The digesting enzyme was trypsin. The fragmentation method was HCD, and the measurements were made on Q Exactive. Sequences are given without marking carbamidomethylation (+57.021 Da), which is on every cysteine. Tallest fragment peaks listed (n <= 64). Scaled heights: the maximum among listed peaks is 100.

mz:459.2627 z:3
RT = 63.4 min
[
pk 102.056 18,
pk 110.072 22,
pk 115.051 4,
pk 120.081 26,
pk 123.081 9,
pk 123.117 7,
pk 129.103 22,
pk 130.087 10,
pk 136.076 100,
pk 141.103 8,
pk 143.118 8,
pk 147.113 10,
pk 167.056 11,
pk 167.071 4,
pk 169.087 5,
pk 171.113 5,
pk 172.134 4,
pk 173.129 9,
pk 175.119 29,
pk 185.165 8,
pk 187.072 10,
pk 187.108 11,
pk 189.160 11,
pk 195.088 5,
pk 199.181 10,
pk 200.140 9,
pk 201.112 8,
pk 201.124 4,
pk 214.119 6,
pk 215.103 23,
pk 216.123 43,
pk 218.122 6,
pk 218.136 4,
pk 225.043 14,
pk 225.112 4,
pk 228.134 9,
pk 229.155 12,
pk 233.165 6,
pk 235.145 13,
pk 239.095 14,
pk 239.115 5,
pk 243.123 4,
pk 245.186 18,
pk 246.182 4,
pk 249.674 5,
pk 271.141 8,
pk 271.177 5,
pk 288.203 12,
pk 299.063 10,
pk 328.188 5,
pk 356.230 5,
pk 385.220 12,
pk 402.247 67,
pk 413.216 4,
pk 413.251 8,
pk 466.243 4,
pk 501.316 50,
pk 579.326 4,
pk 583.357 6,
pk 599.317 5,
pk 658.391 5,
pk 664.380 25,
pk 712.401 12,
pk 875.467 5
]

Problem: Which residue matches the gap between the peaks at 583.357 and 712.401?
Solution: Gap 129.044: glutamate (E), residue mass 129.043.

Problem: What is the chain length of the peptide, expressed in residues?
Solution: The peptide is 11 residues long.

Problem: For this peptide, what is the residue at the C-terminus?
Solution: It is arginine (R).

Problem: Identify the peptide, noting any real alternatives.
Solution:
1. LK[GG]GIGEYVNIR	0.99

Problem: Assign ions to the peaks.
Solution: immonium E at 102.056, immonium Y at 136.076, internal GI-CO at 143.118, internal GI at 171.113, y(1) at 175.119, internal GE at 187.072, internal NI-CO at 200.140, internal VN at 214.119, internal NI at 228.134, y(2)-NH3 at 271.177, y(2) at 288.203, b(2) at 356.230, y(3)-NH3 at 385.220, y(3) at 402.247, b(3) at 413.251, y(4) at 501.316, b(5) at 583.357, y(5) at 664.380, b(6) at 712.401, b(7) at 875.467

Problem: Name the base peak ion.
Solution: At m/z 136.076 the ion is immonium Y, which denotes the immonium ion of tyrosine.

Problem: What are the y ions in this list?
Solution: y1, y2, y3, y4 and y5.

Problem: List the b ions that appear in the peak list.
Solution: b2, b3, b5, b6 and b7.

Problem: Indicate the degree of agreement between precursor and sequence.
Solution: theoretical_mz=459.2613; error=+3.1 ppm.